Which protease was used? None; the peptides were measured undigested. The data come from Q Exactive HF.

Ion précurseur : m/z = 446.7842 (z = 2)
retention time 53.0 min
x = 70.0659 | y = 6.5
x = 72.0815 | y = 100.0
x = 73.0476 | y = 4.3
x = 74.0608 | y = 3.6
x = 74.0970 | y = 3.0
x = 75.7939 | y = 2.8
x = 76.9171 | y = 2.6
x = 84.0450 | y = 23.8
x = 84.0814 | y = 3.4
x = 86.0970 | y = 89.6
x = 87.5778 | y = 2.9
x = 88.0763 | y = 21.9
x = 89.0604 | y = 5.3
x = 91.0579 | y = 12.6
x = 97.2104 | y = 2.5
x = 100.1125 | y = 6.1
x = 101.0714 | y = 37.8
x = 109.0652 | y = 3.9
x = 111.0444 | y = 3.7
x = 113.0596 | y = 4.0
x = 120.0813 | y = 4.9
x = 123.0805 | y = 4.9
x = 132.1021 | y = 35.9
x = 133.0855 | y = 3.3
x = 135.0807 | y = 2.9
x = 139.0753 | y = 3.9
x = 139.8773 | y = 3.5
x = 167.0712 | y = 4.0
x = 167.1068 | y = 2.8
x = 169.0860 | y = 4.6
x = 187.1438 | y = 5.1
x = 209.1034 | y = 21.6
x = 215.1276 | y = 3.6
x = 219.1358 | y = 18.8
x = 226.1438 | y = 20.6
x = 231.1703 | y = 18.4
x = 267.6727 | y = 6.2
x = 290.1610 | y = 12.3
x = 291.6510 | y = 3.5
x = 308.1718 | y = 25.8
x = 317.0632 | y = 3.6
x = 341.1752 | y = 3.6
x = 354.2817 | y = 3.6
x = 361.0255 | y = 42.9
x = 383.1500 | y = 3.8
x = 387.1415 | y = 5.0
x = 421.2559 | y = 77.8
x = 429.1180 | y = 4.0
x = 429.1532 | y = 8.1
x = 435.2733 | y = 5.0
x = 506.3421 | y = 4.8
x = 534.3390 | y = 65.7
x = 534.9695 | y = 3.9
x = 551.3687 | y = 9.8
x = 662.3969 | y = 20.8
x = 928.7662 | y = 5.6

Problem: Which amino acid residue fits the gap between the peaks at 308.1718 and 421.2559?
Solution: For a gap of 113.0841, the match is leucine or isoleucine (L/I), with residue mass 113.0841.

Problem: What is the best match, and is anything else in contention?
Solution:
#1 HAVLLQVI (prob. 0.99)

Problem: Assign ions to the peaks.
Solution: y(1)+ at 132.1021; y(2)+ at 231.1703; b(2)+ at 209.1034; b(3)+ at 308.1718; b(4)+ at 421.2559; b(5)+ at 534.3390; b(5)++ at 267.6727; b(6)+ at 662.3969; b(3)-H2O+ at 290.1610; a(5)+ at 506.3421; V immonium at 72.0815; Q-NH3 immonium at 84.0450; L/I immonium at 86.0970; Q immonium at 101.0714

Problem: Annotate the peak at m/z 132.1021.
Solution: m/z 132.1021: y(1)+, the last residue (I), charge 1+.

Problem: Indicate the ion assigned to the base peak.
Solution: The signal at m/z 72.0815 corresponds to V immonium, namely the immonium ion of valine.

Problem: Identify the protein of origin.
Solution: Solute carrier family 38 member 10 (SLC38A10, Q9HBR0), residues 698 to 705.